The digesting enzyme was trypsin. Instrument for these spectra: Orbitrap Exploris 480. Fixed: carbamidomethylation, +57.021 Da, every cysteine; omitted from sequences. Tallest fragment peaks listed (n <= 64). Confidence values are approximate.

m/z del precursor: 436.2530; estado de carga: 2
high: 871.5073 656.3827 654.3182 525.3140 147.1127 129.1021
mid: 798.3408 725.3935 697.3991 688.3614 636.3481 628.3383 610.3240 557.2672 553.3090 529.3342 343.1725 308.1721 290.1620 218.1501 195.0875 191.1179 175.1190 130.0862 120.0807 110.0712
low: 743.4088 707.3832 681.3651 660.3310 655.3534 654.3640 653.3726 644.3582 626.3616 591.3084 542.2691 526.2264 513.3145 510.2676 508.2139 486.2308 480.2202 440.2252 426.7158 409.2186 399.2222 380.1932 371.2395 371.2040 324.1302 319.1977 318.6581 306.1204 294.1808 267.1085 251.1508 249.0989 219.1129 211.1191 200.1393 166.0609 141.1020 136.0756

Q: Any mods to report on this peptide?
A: None to report.

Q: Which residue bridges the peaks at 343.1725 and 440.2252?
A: That is a gap of 97.0527, so it matches proline (P) (residue mass 97.0528).

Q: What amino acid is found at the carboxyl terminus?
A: K (lysine).

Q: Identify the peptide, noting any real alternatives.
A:
  ARDPITAK, probability 99%

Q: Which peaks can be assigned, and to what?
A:
| m/z | ion |
|---|---|
| 129.1021 | y1-H2O |
| 130.0862 | y1-NH3 |
| 147.1127 | y1 |
| 200.1393 | y2-H2O |
| 211.1191 | b2-NH3 |
| 218.1501 | y2 |
| 319.1977 | y3 |
| 343.1725 | b3 |
| 440.2252 | b4 |
| 525.3140 | a5 |
| 529.3342 | y5 |
| 553.3090 | b5 |
| 636.3481 | b6-H2O |
| 644.3582 | y6 |
| 697.3991 | a7 |
| 707.3832 | b7-H2O |
| 725.3935 | b7 |

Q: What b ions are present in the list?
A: b3, b4, b5 and b7.

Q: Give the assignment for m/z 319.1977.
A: m/z: 319.1977 | Ion: y3 | Description: the last 3 residues (TAK), charge 1+